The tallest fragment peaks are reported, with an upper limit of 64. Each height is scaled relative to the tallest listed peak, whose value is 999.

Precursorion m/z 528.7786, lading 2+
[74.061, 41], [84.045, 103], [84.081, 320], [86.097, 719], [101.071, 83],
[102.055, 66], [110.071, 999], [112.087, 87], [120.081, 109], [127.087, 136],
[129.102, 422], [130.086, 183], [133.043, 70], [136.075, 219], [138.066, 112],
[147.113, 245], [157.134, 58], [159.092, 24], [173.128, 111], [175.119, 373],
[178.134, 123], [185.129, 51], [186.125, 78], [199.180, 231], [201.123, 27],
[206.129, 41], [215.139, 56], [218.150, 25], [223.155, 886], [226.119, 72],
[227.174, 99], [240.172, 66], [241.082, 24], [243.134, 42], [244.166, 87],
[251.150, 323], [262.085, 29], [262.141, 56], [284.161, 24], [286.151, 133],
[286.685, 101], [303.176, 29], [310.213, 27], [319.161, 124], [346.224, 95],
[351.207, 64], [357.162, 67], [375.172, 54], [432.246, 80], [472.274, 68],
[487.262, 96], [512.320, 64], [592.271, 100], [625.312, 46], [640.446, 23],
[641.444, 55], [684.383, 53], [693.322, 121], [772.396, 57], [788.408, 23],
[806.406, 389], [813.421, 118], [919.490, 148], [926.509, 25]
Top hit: HILTC[+57.0215]LGDK (confident)
Calculated mass: 1055.5434 Da | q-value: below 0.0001 | Protein: EF-hand domain-containing protein (DPMN_078217, A0A9D4BQB1) | Position in protein: 107-115 | Species: Dreissena polymorpha | Residues the ladder does not order: none
Ion assignments:
- 110.071: imm H
- 223.155: a2
- 86.097: imm L/I
- 129.102: y1-H2O
- 806.406: y7
- 251.150: b2
- 84.081: imm K-NH3
- 147.113: y1
- 199.180: internal IL-CO
- 130.086: y1-NH3
- 919.490: y8
- 319.161: y3
- 693.322: y6
- 592.271: y5
- 227.174: internal IL
- 346.224: b3-H2O
- 432.246: y4
- 133.043: imm C(cam)
- 357.162: internal LTC[+57.0215]-H2O
- 215.139: internal LT
- 262.141: y2
- 375.172: internal LTC[+57.0215]
- 625.312: b5
- 74.061: imm T
- 262.085: internal TC[+57.0215]

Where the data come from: The sample is from Dreissena polymorpha. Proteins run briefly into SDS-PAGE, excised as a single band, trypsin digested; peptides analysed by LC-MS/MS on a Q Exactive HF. The proteins were cleaved with trypsin.